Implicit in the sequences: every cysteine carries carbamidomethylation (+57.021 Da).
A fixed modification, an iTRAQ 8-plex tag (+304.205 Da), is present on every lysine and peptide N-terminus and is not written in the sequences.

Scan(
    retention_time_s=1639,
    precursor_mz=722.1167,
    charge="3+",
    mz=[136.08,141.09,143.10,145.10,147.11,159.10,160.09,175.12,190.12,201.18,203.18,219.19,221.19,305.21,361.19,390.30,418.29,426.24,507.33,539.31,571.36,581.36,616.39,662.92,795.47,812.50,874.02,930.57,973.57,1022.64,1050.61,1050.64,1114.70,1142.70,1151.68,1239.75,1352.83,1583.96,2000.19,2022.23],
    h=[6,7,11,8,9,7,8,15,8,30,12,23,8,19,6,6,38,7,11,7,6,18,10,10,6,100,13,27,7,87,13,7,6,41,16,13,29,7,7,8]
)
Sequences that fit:
#1 LYKEPIPVTQLVR (confidence 99%)
Elemental formula: C87[13C]14H170N24[15N]2O25
Monoisotopic mass: 2163.3241 Da
Explained intensity: 66%
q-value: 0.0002
Stretches of unproven order: P7-V8, T9-V12
Annotated peaks:
| m/z | ion |
|---|---|
| 136.08 | imm. Y |
| 175.12 | y1 |
| 305.21 | whole tag |
| 390.30 | a1 |
| 418.29 | b1 |
| 426.24 | PVTQ internal |
| 507.33 | b3^2 |
| 581.36 | b2 |
| 616.39 | y5 |
| 795.47 | y7-NH3 |
| 812.50 | y7 |
| 874.02 | y12^2 |
| 1022.64 | y9 |
| 1114.70 | a4 |
| 1142.70 | b4 |
| 1151.68 | y10 |
| 1239.75 | b5 |
| 1352.83 | b6 |
| 1583.96 | y11 |

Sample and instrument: Sample species: Arachis hypogaea. Sample details: run type: fraction series; material: shell; extract: high-pH reversed-phase peptide fraction; itraq channels: mixed treatment conditions. Protein digestion was performed with trypsin. These spectra were measured on TripleTOF 5600.